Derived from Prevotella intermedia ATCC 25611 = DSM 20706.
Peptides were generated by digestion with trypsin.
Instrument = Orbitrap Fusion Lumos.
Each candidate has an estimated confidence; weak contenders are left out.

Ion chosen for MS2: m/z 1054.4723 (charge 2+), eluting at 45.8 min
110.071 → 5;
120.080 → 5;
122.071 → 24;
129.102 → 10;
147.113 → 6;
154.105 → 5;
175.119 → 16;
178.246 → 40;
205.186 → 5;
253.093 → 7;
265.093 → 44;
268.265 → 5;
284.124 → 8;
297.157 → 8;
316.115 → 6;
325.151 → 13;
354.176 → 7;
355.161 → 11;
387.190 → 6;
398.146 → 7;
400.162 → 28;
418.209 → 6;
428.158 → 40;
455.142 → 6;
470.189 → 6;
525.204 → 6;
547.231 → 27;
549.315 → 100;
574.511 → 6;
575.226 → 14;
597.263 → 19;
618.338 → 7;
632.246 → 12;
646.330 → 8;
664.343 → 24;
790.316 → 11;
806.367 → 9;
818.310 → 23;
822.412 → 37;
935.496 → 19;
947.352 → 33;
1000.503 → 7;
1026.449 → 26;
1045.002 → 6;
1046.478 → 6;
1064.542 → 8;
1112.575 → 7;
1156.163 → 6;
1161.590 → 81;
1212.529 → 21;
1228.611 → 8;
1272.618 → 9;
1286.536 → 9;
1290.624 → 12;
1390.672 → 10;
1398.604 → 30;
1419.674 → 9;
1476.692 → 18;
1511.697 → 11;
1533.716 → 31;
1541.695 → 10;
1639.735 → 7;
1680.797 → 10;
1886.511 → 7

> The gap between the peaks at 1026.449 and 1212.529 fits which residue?
The step is 186.080; tryptophan (W) has residue mass 186.079 and matches it.

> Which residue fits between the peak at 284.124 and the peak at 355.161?
Difference 71.037, in line with alanine (A) (residue mass 71.037).

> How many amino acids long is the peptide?
Its length is 18 residues.

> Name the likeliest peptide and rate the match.
DPAANQIWWGYGTETENR [99%]

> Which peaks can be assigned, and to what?
1398.60: y11, 1026.45: y9, 1212.53: y10, 597.26: b6, 175.12: y1, 1511.70: y12, 355.16: b4, 806.37: y7, 284.12: b3, 418.21: y3

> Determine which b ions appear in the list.
b3, b4 and b6.

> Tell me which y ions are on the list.
y1, y3, y7, y9, y10, y11 and y12.